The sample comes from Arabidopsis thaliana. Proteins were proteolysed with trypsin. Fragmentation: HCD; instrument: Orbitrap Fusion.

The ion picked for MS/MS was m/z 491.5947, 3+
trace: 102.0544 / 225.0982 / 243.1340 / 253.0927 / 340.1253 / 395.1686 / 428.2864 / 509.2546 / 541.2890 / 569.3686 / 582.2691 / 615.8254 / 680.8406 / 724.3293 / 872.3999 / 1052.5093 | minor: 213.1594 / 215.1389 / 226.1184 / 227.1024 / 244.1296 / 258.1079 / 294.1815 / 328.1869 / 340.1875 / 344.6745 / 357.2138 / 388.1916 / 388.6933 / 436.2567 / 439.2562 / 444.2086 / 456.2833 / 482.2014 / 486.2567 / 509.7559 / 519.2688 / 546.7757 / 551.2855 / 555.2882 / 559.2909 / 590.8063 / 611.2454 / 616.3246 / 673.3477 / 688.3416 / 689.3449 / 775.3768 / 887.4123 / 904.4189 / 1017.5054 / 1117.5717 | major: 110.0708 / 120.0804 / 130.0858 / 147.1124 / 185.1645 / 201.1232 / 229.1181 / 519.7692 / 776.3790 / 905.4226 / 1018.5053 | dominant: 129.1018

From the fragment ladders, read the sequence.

Precursor (3+) at m/z 491.5947: neutral mass 1471.762 Da.

From a start of water plus a proton (19.018), the y ions read from the C-terminal end:
y1 147.1124: +128.0946 = K
y2 294.1815: +147.0691 = F
y4 436.2567: +142.0752 = tentatively A + A
y5 551.2855: +115.0288 = D
y6 688.3416: +137.0561 = H
y7 775.3768: +87.0352 = S
y8 904.4189: +129.0421 = E
y9 1017.5054: +113.0865 = L/I
MH+ - last y ion: 455.26 = a gap, left open

b ladder, read from the N-terminal end, beginning with a proton (1.007):
b2 244.1296: +243.1223 = tentatively D + K, or R + S, order unknown
b3 357.2138: +113.0842 = L/I
b4 456.2833: +99.0695 = V
b5 569.3686: +113.0853 = L/I

Combined: [243.1223 Da]LVLESHD[142.0752 Da]FK. These steps give only the mass of each gap. L stands for leucine or isoleucine, which have the same mass.

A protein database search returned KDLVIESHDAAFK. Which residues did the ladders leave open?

The gap of 243.1223 is KD, calculated 243.122.
The gap of 142.0752 is AA, calculated 142.074.
Its calculated mass is 1471.767 Da, and the precursor gives 1471.762.

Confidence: almost certain
Peak identities:
129.10,y1-H2O
147.11,y1
120.08,Imm-F
130.09,y1-NH3
110.07,Imm-H
328.19,int DLV
551.29,y5
294.18,y2
904.42,y8
775.38,y7
244.13,b2
227.10,b2-NH3
436.26,y4
388.19,y7^2
1017.51,y9
456.28,b4
344.67,y6^2
439.26,b4-NH3
688.34,y6
519.27,b9^2
357.21,b3
258.11,int DAA
340.19,b3-NH3
226.12,b2-H2O
340.13,int SHD
395.17,int HDAA
102.05,Imm-E
569.37,b5
509.25,y9^2
428.29,a4